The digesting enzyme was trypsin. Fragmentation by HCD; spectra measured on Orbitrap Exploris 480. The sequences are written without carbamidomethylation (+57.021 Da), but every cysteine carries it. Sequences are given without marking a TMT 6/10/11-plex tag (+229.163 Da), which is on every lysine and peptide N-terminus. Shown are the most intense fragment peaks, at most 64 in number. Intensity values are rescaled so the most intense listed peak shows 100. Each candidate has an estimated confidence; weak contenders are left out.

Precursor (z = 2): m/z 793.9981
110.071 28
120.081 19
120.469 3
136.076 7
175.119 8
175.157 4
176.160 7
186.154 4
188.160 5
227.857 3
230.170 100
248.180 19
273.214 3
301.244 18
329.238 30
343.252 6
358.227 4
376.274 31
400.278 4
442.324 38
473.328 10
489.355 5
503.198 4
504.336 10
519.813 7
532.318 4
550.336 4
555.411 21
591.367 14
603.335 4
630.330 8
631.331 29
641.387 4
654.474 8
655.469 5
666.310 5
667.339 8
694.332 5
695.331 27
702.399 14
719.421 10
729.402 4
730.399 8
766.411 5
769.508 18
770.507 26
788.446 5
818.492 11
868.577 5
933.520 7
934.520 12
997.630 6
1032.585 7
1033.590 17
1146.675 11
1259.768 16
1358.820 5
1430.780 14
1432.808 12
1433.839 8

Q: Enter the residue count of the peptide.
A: 10 residues.

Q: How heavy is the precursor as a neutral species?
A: Computed: 1585.982 Da. Method: (m/z − 1.00728) × 2.

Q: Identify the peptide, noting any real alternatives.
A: VLIVDVQSQK - confident

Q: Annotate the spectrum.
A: 230.170 is cleaved tag; 301.244 is a1; 329.238 is b1; 376.274 is y1; 442.324 is b2; 504.336 is y2; 555.411 is b3; 591.367 is y3; 654.474 is b4; 702.399 is y4-NH3; 719.421 is y4; 769.508 is b5; 818.492 is y5; 868.577 is b6; 933.520 is y6; 1032.585 is y7

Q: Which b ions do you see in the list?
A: b1, b2, b3, b4, b5 and b6.

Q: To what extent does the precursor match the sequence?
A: The calculated m/z is 793.9977, so the error is +0.5 ppm.

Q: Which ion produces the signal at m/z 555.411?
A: The peak at m/z 555.411 is the ion b3, which here means the first 3 residues (VLI), charge 1+.